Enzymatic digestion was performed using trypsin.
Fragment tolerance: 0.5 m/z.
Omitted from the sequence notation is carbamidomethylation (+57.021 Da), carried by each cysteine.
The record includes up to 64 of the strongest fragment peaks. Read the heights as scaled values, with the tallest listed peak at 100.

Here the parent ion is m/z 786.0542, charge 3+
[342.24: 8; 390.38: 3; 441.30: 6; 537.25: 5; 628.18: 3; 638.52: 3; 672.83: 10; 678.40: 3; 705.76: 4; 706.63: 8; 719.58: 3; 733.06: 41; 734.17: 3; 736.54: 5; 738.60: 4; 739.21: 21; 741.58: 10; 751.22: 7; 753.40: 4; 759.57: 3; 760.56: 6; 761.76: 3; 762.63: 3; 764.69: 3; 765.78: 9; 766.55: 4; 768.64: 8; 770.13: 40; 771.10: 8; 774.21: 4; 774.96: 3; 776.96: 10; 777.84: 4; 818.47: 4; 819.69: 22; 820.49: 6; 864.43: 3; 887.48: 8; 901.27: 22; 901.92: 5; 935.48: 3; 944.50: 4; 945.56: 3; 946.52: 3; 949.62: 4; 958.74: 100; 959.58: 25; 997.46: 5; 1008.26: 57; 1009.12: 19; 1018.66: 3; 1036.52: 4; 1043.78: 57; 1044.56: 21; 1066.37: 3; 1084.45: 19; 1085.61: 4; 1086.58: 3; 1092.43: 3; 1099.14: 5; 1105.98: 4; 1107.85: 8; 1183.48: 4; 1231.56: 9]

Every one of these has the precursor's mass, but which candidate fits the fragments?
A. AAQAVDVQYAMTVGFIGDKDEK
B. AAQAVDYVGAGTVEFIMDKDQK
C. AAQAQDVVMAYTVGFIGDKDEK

Answer: B (AAQAVDYVGAGTVEFIMDKDQK). Count of matched b and y ions: 10 for A, 17 for B and 5 for C.

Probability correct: 0.99
Fragment matches:
- 390.38: y3+ +DQK
- 741.58: y13++
- 770.13: y14++ +G
- 819.69: y15++ +V
- 901.27: y16++ +Y
- 958.74: y17++ +D
- 1008.26: y18++ +V
- 1043.78: y19++ +A
- 342.24: b4+
- 441.30: b5+ +V
- 818.47: b8+ +DYV